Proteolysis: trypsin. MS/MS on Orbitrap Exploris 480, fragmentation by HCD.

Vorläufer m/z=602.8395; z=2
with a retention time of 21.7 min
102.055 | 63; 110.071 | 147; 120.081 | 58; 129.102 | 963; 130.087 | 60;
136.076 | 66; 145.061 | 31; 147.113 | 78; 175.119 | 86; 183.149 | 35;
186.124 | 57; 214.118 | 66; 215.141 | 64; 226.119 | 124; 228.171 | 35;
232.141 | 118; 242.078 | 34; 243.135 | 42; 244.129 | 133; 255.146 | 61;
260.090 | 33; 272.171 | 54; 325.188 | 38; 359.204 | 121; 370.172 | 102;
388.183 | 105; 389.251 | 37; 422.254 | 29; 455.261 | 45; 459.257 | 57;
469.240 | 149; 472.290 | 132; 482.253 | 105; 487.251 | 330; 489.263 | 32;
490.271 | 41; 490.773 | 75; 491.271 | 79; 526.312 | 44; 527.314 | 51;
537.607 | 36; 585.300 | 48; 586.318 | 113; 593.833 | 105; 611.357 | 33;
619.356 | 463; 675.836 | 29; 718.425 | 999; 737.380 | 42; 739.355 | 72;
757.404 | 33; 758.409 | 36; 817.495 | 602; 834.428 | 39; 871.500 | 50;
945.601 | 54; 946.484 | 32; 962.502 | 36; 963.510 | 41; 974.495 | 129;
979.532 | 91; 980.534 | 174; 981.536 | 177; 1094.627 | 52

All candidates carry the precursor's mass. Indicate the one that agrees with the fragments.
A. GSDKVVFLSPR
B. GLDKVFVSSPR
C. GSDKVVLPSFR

Answer: A
Number of matched b and y ions: 13 for A, 3 for B and 11 for C.

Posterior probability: 0.99
Peak identities:
- y6, 718.425
- y7, 817.495
- y5, 619.356
- b5, 487.251
- b5-H2O, 469.240
- b5(2+), 244.129
- y4, 472.290
- y3, 359.204
- b6, 586.318
- precursor-H2O(2+), 593.833
- b4, 388.183
- b4-H2O, 370.172
- y1, 175.119
- y2-NH3, 255.146
- F immonium, 120.081
- a5, 459.257
- y2, 272.171
- y4-NH3, 455.261
- int KV, 228.171
- b3-H2O, 242.078
- b3, 260.090
- b2, 145.061